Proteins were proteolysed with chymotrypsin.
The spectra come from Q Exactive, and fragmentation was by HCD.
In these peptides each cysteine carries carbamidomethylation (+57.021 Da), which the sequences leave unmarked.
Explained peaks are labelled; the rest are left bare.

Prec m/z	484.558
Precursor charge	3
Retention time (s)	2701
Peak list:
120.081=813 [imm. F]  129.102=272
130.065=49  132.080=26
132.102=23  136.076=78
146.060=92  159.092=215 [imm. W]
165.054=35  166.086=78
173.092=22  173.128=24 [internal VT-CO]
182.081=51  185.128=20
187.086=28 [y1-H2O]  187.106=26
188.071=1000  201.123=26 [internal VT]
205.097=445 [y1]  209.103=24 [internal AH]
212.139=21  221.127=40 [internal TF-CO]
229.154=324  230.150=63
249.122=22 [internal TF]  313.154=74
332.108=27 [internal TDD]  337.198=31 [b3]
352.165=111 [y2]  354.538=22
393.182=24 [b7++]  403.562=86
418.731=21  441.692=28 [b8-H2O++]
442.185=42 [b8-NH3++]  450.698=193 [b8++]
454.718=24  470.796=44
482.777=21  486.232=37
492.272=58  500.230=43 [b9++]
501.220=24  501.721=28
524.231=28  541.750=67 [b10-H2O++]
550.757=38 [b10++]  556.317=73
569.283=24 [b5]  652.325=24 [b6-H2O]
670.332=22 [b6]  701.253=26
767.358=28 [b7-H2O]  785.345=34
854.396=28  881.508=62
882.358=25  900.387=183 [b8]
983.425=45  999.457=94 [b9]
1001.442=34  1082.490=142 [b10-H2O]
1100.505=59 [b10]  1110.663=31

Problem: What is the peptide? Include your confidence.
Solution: KAHTMTDDVTFW
ID confidence: high

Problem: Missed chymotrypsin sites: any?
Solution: Cleavage was missed after F11, for a total of 1.

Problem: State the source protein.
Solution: Clathrin heavy chain 1 (CLTC, Q00610), residues 100 to 111.

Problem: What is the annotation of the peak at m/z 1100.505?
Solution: At m/z 1100.505 the ion is b10, which denotes the first 10 residues (KAHTMTDDVT), charge 1+.